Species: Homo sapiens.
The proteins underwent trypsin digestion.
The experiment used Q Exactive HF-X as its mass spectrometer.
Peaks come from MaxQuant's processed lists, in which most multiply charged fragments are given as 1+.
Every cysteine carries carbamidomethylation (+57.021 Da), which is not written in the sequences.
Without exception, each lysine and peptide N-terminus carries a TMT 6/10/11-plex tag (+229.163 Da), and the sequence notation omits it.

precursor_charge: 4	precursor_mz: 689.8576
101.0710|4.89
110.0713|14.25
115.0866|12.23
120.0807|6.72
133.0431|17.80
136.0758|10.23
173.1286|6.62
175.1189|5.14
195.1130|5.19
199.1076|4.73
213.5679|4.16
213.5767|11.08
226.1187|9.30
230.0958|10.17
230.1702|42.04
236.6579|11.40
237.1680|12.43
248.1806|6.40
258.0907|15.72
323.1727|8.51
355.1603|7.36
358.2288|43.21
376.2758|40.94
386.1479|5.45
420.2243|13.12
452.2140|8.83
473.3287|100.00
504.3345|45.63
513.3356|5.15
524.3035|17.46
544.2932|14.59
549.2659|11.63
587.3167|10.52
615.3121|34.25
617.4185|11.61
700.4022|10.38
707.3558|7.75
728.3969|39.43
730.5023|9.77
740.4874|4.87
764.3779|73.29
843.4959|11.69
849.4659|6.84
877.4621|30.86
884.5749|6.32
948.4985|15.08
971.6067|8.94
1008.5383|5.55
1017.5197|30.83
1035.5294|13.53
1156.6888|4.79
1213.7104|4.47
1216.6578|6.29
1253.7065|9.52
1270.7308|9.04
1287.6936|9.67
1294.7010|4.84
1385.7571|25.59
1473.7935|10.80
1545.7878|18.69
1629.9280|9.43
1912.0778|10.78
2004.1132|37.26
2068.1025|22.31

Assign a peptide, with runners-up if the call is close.
QGEYGLASICNGGGGASAM[+15.9949]LIQK
Assignment confidence: 0.99

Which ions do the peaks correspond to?
imm. Q (101.0710) | imm. C(cam) (133.0431) | imm. Y (136.0758) | whole tag (230.1702) | b1 (358.2288) | y1 (376.2758) | y2 (504.3345) | b3 (544.2932) | y3 (617.4185) | b4 (707.3558) | y4 (730.5023) | b5 (764.3779) | a6 (849.4659) | b6 (877.4621) | y6-CH4SO (884.5749) | b7 (948.4985) | y7-CH4SO (971.6067) | b8-H2O (1017.5197) | b8 (1035.5294) | y10-CH4SO (1156.6888) | y11-CH4SO (1213.7104) | y12-CH4SO (1270.7308)

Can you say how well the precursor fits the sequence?
Taking 689.8582 as the calculated m/z, the error equals -0.9 ppm.

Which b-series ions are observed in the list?
b1, b3, b4, b5, b6, b7 and b8.

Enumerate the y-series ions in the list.
y1, y2, y3 and y4.